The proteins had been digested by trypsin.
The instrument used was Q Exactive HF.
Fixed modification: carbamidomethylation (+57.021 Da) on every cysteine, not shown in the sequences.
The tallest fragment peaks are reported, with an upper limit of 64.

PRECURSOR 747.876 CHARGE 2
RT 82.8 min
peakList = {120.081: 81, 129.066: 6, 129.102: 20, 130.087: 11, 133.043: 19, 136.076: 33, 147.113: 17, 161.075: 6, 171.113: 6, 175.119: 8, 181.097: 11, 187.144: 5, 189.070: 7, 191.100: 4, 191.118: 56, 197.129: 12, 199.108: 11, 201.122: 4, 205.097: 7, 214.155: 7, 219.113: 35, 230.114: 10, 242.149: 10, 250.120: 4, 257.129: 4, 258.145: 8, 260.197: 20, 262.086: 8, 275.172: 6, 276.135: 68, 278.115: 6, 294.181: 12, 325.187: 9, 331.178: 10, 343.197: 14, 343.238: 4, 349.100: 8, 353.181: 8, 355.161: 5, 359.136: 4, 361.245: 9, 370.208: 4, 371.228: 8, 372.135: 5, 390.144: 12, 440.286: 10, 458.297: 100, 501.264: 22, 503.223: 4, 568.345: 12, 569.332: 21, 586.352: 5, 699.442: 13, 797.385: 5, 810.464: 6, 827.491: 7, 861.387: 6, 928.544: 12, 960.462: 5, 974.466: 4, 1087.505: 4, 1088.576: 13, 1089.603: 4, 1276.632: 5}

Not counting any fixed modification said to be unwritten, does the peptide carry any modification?
No modifications to list.

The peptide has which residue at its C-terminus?
Lysine, K.

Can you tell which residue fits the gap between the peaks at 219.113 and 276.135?
Measured gap 57.022 versus residue mass 57.021: a match to glycine (G).

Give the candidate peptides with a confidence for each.
AFGMCTQLQPTLK (very high)

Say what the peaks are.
[(120.081, "Imm-F"), (129.102, "y(1)-H2O"), (130.087, "y(1)-NH3"), (133.043, "Imm-C(cam)"), (147.113, "y(1)"), (161.075, "int(GM-CO)"), (171.113, "int(PT-CO)"), (181.097, "int(PT-H2O)"), (189.070, "int(GM)"), (191.118, "a(2)"), (199.108, "int(PT)"), (205.097, "int(FG)"), (214.155, "int(QL-CO)"), (219.113, "b(2)"), (230.114, "int(TQ)"), (242.149, "int(QL)"), (260.197, "y(2)"), (262.086, "int(CT)"), (276.135, "b(3)"), (325.187, "int(TQL-H2O)"), (343.197, "int(TQL)"), (343.238, "y(3)-H2O"), (349.100, "int(GMC)"), (361.245, "y(3)"), (370.208, "int(QLQ)"), (372.135, "int(CTQ-H2O)"), (390.144, "int(CTQ)"), (440.286, "y(4)-H2O"), (458.297, "y(4)"), (568.345, "y(5)-H2O"), (569.332, "y(5)-NH3"), (586.352, "y(5)"), (699.442, "y(6)"), (810.464, "y(7)-NH3"), (827.491, "y(7)"), (928.544, "y(8)"), (1088.576, "y(9)"), (1276.632, "y(11)")]

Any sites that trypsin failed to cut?
None present.

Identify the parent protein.
Dipeptide ABC transporter, ATP-binding protein (dppF, B4EZ83, Proteus mirabilis), residues 302 to 314.